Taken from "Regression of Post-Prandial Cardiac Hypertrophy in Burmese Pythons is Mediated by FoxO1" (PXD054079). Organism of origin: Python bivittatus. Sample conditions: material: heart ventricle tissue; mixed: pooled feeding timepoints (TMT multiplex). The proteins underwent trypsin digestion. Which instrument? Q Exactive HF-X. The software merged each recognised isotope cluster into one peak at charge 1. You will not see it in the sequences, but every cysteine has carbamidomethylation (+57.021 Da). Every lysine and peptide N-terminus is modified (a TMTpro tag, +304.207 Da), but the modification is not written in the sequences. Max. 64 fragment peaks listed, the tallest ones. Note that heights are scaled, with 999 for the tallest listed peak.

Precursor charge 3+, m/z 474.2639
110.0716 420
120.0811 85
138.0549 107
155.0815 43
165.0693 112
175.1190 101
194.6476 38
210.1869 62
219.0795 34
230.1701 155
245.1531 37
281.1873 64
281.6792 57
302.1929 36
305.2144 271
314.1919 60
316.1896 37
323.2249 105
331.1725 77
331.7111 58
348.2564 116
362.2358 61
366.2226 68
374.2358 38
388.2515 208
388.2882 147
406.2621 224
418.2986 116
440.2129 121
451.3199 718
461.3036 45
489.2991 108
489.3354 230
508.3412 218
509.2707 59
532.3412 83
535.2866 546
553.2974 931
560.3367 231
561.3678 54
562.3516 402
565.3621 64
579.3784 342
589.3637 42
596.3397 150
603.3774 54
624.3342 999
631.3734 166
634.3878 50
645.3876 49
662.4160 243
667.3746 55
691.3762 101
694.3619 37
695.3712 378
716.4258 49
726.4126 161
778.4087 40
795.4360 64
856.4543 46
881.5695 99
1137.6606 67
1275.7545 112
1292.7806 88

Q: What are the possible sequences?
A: {"TM[+15.9949]AAM[+15.9949]QK": 0.99}

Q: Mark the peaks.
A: int. M[+15.9949]A 219.0795 | y(2)-NH3++ 281.6792 | tag ion 305.2144 | b(1) 406.2621 | y(1) 451.3199 | b(2)-CH4SO 489.2991 | b(2)-H2O 535.2866 | b(2) 553.2974 | b(3)-CH4SO 560.3367 | y(2)-H2O 561.3678 | y(2)-NH3 562.3516 | y(2) 579.3784 | a(3) 596.3397 | b(3) 624.3342 | b(4)-CH4SO 631.3734 | y(3)-CH4SO 662.4160 | a(4) 667.3746 | b(4) 695.3712 | y(3) 726.4126 | b(5)-CH4SO 778.4087

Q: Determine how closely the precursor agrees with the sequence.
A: Calculated m/z 474.2643 implies an error of -0.9 ppm.

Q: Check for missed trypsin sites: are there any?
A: Count: 0.

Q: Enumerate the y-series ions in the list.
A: y1, y2 and y3.

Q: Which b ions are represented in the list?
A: b1, b2, b3 and b4.